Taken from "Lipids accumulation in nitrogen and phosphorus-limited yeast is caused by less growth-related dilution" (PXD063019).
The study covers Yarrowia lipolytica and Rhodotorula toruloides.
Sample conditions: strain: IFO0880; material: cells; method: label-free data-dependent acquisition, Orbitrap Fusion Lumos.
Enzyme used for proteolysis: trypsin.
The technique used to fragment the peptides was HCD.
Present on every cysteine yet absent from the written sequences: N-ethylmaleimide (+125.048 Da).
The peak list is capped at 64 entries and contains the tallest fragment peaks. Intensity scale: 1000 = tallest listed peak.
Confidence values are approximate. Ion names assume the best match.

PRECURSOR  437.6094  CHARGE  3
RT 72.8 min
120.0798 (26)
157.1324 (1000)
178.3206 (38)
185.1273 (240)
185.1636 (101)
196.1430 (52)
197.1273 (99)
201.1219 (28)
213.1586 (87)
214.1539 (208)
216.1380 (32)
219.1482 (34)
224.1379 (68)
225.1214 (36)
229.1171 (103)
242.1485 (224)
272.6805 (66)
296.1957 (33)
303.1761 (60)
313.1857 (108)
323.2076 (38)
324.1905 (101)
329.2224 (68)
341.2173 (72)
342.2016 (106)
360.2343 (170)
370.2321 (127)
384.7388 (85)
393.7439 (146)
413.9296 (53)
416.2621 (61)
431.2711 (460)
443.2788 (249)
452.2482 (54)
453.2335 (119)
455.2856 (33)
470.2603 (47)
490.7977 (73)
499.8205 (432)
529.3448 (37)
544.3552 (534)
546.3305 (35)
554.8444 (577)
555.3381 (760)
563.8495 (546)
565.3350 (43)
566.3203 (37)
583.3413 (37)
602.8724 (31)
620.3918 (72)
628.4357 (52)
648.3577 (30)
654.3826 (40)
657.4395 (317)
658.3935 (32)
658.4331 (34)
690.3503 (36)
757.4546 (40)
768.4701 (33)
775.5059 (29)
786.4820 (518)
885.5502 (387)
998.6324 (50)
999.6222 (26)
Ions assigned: y(3) +GRK at 360.2343, y(4) +A at 431.2711, y(4)^2+ at 216.1380, y(5) +L at 544.3552, y(5)^2+ at 272.6805, y(6) +I at 657.4395, y(6)^2+ at 329.2224, y(7) +E at 786.4820, y(7)^2+ at 393.7439, y(8) +V at 885.5502, y(8)^2+ at 443.2788, y(9) +L at 998.6324, y(9)^2+ at 499.8205, y(10)^2+ +Q at 563.8495, y(11)^2+ +L at 620.3918, y(11)^3+ at 413.9296, b(2) +AL at 185.1273, b(3) +Q at 313.1857, b(6) +LVE at 654.3826, y(7)-H2O at 768.4701, y(7)-H2O^2+ at 384.7388, y(10)-H2O^2+ at 554.8444, y(10)-NH3^2+ at 555.3381, a(2) at 157.1324, int(LV-CO) at 185.1636, int(VE-CO) at 201.1219, int(LV) at 213.1586, int(LQ-CO) at 214.1539, int(VE) at 229.1171, int(LQ) at 242.1485, int(LVE-H2O) at 324.1905, int(QLV) at 341.2173, int(LVE) at 342.2016, int(LVEI) at 455.2856, int(QLVE) at 470.2603
Assignment: ALQLVEILAGRK (firm)
Modifications: none | Molecular formula: C59H107N17O16 | Monoisotopic mass: 1309.8082 Da | Precursor mass error: -1.4 ppm | Intensity explained: 85% | Bonds covered: 9 of 11 | From protein: D-lactate dehydratase (FGENESH: predicted gene_1.512, A0A0K3CBY2) | Location: 440-451 | Organism: Rhodotorula toruloides | Precursor neutral mass: 1309.806 Da